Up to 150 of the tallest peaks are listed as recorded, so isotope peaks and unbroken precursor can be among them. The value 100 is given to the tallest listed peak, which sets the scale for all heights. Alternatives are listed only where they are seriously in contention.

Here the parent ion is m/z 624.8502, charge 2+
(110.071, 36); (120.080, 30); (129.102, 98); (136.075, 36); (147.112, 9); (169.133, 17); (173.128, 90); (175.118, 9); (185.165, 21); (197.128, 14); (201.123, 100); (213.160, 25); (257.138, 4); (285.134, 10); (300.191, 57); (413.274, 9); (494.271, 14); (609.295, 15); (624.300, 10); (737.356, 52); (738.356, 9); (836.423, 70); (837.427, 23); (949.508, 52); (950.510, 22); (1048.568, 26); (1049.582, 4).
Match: SIVLVQDAFTR
Estimated confidence: confident, 99%
Other contenders: none in contention
Modifications: none
Elemental formula: C56H93N15O17
Calculated mass: 1247.6874 Da
Precursor error: -1.2 ppm
Species: Pseudomonas putida
Precursor neutral mass: 1247.686 Da
Peak assignments: [(120.080, "Imm-F"), (173.128, "a2"), (175.118, "y1"), (185.165, "int IV-CO"), (201.123, "b2"), (213.160, "int IV"), (300.191, "b3"), (413.274, "b4"), (494.271, "y4"), (609.295, "y5"), (737.356, "y6"), (738.356, "y6 isotope"), (836.423, "y7"), (837.427, "y7 isotope"), (949.508, "y8"), (950.510, "y8 isotope"), (1048.568, "y9")]

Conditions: Species of origin: Pseudomonas putida KT2440. The peptides come from proteins digested with trypsin. Acquired on LTQ Orbitrap XL.